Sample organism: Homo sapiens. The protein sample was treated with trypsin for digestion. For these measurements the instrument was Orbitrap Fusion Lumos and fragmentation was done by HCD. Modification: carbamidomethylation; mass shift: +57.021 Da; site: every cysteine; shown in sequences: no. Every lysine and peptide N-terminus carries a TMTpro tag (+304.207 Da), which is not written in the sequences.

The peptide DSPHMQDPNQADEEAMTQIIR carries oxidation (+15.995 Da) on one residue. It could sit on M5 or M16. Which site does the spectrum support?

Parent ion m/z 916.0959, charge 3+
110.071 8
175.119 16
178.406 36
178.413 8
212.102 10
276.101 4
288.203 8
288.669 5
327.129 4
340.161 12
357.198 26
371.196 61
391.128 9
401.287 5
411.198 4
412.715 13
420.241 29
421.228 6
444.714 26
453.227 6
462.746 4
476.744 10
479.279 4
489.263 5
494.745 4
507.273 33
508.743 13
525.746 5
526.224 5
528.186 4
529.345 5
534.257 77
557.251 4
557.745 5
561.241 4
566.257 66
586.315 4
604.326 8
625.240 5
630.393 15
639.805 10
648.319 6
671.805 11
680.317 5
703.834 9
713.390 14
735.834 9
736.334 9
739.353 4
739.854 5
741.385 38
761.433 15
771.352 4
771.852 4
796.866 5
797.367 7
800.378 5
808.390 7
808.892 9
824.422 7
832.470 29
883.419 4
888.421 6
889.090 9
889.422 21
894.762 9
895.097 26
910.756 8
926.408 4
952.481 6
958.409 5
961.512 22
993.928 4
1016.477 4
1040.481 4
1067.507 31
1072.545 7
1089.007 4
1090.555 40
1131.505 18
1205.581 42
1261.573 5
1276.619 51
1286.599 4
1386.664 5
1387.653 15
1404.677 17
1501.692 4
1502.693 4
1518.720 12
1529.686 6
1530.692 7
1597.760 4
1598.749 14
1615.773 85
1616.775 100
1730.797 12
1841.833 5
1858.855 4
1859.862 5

Modification site M5, peptide DSPHM(+15.99)QDPNQADEEAMTQIIR. M5, not M16, is consistent with b7^2 at 566.257, y11 at 1276.619 and y14 at 1615.773.

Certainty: very strong
Identified fragments: 175.119 = y1, 288.203 = y2, 401.287 = y3, 529.345 = y4, 630.393 = y5, 761.433 = y6, 832.470 = y7, 961.512 = y8, 1090.555 = y9, 1205.581 = y10, 1276.619 = y11, 1404.677 = y12, 1518.720 = y13, 1615.773 = y14, 808.390 = y14^2, 1730.797 = y15, 1858.855 = y16, 420.241 = b1, 507.273 = b2, 604.326 = b3, 741.385 = b4, 371.196 = b4^2, 888.421 = b5, 444.714 = b5^2, 1016.477 = b6, 508.743 = b6^2, 1131.505 = b7, 566.257 = b7^2, 671.805 = b9^2, 735.834 = b10^2, 771.352 = b11^2, 1072.545 = y9-H2O, 1386.664 = y12-H2O, 1387.653 = y12-NH3, 1501.692 = y13-NH3, 1597.760 = y14-H2O, 1598.749 = y14-NH3, 1841.833 = y16-NH3, 489.263 = b2-H2O, 586.315 = b3-H2O, 824.422 = b5-CH4SO, 952.481 = b6-CH4SO, 1067.507 = b7-CH4SO, 557.251 = b7-H2O^2, 557.745 = b7-NH3^2, 479.279 = a2, 713.390 = a4, 894.762 = prec-CH4SO^3, 212.102 = internal-PN, 276.101 = internal-M(+15.99)Q, 327.129 = internal-DPN, 340.161 = internal-PNQ, 391.128 = internal-M(+15.99)QD, 411.198 = internal-PNQA, 526.224 = internal-PNQAD, 528.186 = internal-HM(+15.99)QD, 625.240 = internal-PHM(+15.99)QD, 110.071 = H immonium, 736.334 = b10^2 13C, 771.852 = b11^2 13C, 808.892 = y14^2 13C, 895.097 = prec-CH4SO^3 13C, 1502.693 = y13-NH3 13C, 1616.775 = y14 13C, 1859.862 = y16 13C